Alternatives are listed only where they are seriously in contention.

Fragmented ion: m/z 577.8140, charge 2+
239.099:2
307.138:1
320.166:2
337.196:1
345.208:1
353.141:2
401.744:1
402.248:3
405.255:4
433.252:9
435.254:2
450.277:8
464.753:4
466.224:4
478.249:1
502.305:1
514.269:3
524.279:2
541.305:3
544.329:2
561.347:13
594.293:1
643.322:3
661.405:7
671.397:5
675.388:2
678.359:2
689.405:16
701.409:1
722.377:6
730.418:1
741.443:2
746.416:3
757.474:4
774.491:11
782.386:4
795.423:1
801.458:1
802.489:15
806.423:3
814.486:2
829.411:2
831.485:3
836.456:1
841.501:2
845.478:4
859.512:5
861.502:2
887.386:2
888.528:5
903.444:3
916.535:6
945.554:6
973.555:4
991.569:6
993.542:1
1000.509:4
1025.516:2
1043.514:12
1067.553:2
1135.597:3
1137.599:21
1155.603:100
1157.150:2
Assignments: y2 +GY (239.099), y4 +GG (353.141), y5 +L (466.224), y6 +Q (594.293), y7 +K (722.377), b2 +RY (320.166), b3 +I (433.252), b4 +K (561.347), b5 +Q (689.405), b5²⁺ (345.208), b6 +L (802.489), b6²⁺ (401.744), b7 +G (859.512), b8 +G (916.535), b9 +G (973.555), b4-NH3 (544.329), b5-H2O (671.397), b7-H2O (841.501), a3 (405.255), a5 (661.405), a6 (774.491), a8 (888.528), a9 (945.554)
Possible peptides:
1. RYIKQLGGGY 99%
Mods: none | Calculated monoisotopic mass: 1153.6244 Da | Precursor error: -9.5 ppm | Explained intensity: 36% | Residues the ladder does not order: R1-Y2

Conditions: Source species: Homo sapiens. Recorded for this sample: material: pleural effusion cells; clinical group: epithelioid malignant pleural mesothelioma; extract: HLA class I peptides (W6/32 immunoprecipitation). The experiment did not involve protease digestion of the sample. Measurements were performed with Bruker Daltonics timsTOF series as the instrument.